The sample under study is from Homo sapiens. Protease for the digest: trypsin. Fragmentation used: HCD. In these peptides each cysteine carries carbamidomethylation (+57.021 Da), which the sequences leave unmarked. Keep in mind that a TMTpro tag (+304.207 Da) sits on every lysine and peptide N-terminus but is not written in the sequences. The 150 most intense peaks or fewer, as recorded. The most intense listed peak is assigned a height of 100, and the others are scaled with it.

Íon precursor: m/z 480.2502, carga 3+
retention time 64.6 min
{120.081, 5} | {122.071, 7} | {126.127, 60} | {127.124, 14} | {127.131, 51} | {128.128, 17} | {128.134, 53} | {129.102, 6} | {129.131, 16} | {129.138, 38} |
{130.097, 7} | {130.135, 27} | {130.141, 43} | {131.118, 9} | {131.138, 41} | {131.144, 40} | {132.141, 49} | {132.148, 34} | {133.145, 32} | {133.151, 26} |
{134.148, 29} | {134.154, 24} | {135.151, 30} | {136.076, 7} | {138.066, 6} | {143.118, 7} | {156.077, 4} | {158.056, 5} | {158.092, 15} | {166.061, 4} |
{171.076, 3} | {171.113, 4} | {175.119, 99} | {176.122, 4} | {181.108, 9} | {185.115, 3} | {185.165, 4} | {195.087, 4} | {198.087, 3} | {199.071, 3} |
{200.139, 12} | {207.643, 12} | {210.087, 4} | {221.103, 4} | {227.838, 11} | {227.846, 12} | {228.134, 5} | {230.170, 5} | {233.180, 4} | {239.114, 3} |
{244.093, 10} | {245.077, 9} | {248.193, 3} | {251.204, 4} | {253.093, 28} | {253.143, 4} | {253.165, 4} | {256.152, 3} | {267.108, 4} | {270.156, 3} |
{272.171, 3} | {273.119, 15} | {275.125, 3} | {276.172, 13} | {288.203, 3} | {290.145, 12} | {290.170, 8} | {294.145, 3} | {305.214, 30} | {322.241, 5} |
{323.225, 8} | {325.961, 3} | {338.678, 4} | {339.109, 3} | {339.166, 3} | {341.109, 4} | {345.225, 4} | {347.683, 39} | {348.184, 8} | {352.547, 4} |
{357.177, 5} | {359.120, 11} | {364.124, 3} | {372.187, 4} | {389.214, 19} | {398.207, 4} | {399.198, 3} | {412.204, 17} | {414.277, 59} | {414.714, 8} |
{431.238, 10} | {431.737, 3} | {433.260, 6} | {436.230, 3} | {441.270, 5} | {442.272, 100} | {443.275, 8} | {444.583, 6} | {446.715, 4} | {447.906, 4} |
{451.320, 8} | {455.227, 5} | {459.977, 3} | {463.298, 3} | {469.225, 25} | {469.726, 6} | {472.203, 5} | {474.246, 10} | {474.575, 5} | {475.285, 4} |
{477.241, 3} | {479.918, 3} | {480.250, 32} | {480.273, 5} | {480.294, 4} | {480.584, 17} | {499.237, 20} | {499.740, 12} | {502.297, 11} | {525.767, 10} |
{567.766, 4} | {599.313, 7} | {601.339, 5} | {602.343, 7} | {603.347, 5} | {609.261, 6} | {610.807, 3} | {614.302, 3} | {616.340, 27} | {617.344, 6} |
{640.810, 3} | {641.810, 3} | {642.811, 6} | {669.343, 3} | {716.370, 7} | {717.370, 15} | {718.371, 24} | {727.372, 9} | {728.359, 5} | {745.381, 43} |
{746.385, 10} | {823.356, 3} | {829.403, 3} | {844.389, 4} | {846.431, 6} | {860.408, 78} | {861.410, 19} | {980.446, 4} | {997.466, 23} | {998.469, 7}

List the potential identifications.
HHDENLVDR (confidence 0.99)

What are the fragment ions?
ion	m/z
reporter	126.127
reporter	127.124
reporter	127.131
reporter	128.128
reporter	128.134
reporter	129.131
reporter	129.138
reporter	130.135
reporter	130.141
reporter	131.138
reporter	131.144
reporter	132.141
reporter	132.148
reporter	133.145
reporter	133.151
reporter	134.148
reporter	134.154
reporter	135.151
y1-NH3	158.092
y1	175.119
y1 M+1	176.122
NL-CO internal	200.139
NL internal	228.134
EN internal	244.093
DE internal	245.077
HD internal	253.093
y2-NH3	273.119
y2	290.145
b2^2+	290.170
cleaved tag	305.214
b3-H2O^2+	338.678
ENL-H2O internal	339.166
DEN-H2O internal	341.109
b3^2+	347.683
b3^2+ M+1	348.184
ENL internal	357.177
DEN internal	359.120
y3-NH3	372.187
y3	389.214
b4^2+	412.204
a1	414.277
b1	442.272
b1 M+1	443.275
b5^2+	469.225
b5^2+ M+1	469.726
DENL internal	472.203
p-H2O^3+	474.246
p-H2O^3+ M+1	474.575
p^3+	480.250
p^3+ M+1	480.584
y8^2+	499.237
y8^2+ M+1	499.740
y4	502.297
b6^2+	525.767
y5-NH3	599.313
y5	616.340
y5 M+1	617.344
y6-H2O	727.372
y6-NH3	728.359
y6	745.381
y6 M+1	746.385
y7	860.408
y7 M+1	861.410
y8-NH3	980.446
y8	997.466
y8 M+1	998.469